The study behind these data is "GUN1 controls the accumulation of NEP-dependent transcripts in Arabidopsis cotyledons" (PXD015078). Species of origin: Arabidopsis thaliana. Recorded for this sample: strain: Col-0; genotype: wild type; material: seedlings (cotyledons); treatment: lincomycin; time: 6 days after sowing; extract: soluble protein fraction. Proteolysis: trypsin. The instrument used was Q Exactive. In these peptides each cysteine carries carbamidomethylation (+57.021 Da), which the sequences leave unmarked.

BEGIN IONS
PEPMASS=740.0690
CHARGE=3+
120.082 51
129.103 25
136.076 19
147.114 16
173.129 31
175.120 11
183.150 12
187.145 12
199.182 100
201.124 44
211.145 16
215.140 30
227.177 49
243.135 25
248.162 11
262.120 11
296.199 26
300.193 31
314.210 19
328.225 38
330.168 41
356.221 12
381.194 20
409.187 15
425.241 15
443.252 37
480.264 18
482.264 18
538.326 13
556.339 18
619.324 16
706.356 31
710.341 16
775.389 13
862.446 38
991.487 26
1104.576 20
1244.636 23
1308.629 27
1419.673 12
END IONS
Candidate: ILSLELLQGM[Oxidation]LEGVSHSFTK
Match confidence: almost certain, 98%
Monoisotopic mass: 2217.1715 Da; Matched intensity: 78%; Bonds covered: 13 of 19; Neutral mass: 2217.185 Da; Stretches of unproven order: L4-E5, L7-Q8, G9-M10, G13-V14, S17-F18
Peak identities:
m/z 147.114: y1
m/z 248.162: y2
m/z 482.264: y4
m/z 619.324: y5
m/z 706.356: y6
m/z 862.446: y8
m/z 991.487: y9
m/z 1104.576: y10
m/z 1308.629: y12
m/z 775.389: y14^2
m/z 227.177: b2
m/z 314.210: b3
m/z 556.339: b5
m/z 129.103: y1-18
m/z 1244.636: y12-64
m/z 1419.673: y13-17
m/z 710.341: y13-17^2
m/z 296.199: b3-18
m/z 538.326: b5-18
m/z 199.182: a2
m/z 173.129: LS-28 internal
m/z 201.124: LS internal
m/z 215.140: LE-28 internal
m/z 243.135: LE internal
m/z 330.168: SLE internal
m/z 356.221: LEL internal
m/z 443.252: LSLE internal
m/z 120.082: imm(F)